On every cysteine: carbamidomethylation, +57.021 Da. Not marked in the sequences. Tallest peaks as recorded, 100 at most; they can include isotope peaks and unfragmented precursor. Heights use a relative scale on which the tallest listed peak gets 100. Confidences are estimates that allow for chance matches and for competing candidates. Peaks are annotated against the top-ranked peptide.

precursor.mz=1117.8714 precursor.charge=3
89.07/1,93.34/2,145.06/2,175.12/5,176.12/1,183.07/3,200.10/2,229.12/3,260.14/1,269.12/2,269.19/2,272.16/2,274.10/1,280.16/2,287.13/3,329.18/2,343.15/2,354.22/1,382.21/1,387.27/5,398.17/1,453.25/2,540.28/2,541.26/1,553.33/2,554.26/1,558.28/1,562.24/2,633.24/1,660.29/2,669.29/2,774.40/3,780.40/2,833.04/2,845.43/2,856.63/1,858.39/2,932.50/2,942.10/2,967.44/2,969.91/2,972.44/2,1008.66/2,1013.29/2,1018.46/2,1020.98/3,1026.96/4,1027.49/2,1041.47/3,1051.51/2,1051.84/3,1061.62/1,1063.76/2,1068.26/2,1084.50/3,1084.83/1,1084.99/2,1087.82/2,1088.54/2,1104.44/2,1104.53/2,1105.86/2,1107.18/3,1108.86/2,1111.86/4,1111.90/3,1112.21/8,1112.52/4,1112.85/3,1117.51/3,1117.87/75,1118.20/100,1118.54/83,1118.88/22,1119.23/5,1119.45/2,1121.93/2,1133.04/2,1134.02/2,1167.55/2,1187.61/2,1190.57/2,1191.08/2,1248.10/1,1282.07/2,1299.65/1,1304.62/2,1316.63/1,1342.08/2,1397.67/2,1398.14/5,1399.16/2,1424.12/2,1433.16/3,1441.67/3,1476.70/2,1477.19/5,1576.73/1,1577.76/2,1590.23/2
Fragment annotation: y1 +R at 175.12, y3 +LV at 387.27, y7 at 774.40, y8 +A at 845.43, y10 +EN at 1088.54, y11 +V at 1187.61, y21++ at 1084.50, y22++ +V at 1134.02, y23++ +I at 1190.57, y24++ +D at 1248.10, y25++ +L at 1304.62, y27++ +GE at 1397.67, y29++ +AS at 1476.70, y31++ +SL at 1576.73, b2 +AQ at 200.10, b3 +S at 287.13, b6 +LAS at 558.28, b10 at 972.44, b2-NH3 at 183.07, b3-H2O at 269.12, b4-H2O at 382.21, b5-H2O at 453.25, b6-H2O at 540.28, b6-NH3 at 541.26, prec-H2O+++ at 1111.86, prec-NH3+++ at 1112.21, prec+++ at 1117.87, prec+++ isotope at 1118.20, prec+++ 2nd isotope at 1118.54, prec+++ 3rd isotope at 1118.88, y23++ isotope at 1191.08, y29++ isotope at 1477.19
Peptide call: AQSLASGELDIVDGLGAQSSVQVENASNADLVR and a calcium ion in place of two protons (+37.947 Da), position not fixed by the fragments
How sure: good
From protein: ABC transporter substrate-binding protein (oppA, I3R270) | Protein positions: 273-305 | Observed mass: 3350.592 Da

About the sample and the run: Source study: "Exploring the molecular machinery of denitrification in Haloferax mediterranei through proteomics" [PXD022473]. Origin (species): Haloferax mediterranei ATCC 33500. The sample: strain: R-4 (ATCC 33500); material: membrane fraction (detergent micelles); genotype: wild type; treatment: anaerobic with 50 mM nitrate (denitrifying); time: 6 days anaerobic incubation; medium: 20% salt water with 0.5% yeast extract; extract: Triton X-100 solubilised membrane proteins; method: reversed-phase peptide LC, positive ESI QTOF, Auto MS/MS. Proteins were digested with trypsin. The fragments were produced by CID.